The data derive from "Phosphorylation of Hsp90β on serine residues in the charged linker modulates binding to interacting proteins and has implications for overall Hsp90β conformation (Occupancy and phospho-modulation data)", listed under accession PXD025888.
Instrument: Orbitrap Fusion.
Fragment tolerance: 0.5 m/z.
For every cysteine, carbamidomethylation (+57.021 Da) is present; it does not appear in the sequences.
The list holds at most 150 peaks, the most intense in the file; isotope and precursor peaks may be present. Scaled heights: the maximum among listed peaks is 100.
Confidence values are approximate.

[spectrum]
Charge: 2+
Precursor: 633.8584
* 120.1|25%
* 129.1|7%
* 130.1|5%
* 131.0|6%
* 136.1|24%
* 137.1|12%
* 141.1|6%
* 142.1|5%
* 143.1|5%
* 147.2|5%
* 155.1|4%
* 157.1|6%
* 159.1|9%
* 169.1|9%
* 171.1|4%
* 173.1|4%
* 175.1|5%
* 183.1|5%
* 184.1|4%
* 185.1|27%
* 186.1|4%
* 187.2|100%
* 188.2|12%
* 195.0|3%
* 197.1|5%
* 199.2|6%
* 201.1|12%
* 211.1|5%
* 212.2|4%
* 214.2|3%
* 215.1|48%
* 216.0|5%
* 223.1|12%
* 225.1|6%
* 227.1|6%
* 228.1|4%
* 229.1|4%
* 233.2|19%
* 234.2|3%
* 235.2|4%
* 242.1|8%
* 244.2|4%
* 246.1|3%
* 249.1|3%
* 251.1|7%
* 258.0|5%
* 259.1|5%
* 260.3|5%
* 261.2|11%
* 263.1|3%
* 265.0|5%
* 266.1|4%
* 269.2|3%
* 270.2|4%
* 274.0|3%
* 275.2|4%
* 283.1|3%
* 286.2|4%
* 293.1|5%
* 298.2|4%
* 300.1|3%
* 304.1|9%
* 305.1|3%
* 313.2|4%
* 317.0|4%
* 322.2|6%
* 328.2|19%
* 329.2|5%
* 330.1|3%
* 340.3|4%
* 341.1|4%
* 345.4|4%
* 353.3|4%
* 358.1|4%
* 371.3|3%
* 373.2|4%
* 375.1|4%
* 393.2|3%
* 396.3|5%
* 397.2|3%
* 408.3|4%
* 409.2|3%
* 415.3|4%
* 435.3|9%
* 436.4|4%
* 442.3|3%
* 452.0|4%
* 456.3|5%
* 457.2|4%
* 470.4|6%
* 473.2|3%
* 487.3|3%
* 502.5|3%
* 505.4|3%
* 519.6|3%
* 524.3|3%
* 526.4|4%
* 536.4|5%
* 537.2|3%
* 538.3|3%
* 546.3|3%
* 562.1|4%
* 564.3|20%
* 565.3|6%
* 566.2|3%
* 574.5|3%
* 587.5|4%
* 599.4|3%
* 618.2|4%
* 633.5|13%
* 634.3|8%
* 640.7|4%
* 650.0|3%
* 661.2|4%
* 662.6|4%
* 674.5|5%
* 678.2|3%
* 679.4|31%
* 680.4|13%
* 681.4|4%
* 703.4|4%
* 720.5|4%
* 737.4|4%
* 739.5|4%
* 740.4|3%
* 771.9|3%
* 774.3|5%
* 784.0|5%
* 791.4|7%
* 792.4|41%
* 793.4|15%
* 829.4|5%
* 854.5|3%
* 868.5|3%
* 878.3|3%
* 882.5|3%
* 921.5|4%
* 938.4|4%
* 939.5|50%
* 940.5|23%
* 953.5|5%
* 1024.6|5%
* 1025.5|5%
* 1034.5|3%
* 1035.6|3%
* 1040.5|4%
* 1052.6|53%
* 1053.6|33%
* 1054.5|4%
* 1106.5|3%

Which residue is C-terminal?
Arginine [R].

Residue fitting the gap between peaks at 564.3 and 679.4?
A difference of 115.1 is observed; it matches aspartate (D), residue mass 115.0.

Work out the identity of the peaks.
120.1 immonium F, 185.1 y1, 187.2 a2, 215.1 b2, 304.1 y2-H2O, 322.2 y2, 328.2 b3, 435.3 y3, 546.3 y4-H2O, 564.3 y4, 565.3 y4 isotope, 679.4 y5, 680.4 y5 isotope, 703.4 b6, 792.4 y6, 793.4 y6 isotope, 921.5 y7-H2O, 939.5 y7, 940.5 y7 isotope, 1034.5 y8-H2O, 1052.6 y8, 1053.6 y8 isotope

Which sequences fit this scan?
* TILFIDEIHR(+10.01) [near certain, 99%]

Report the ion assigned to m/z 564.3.
The peak at m/z 564.3 comes from y4, that is, the last 4 residues (EIHR), charge 1+.

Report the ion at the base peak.
At m/z 187.2: a2, corresponding to the first 2 residues (TI), charge 1+, minus CO.

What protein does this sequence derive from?
ATPase WRNIP1 (WRNIP1, Q96S55), residues 323 to 332.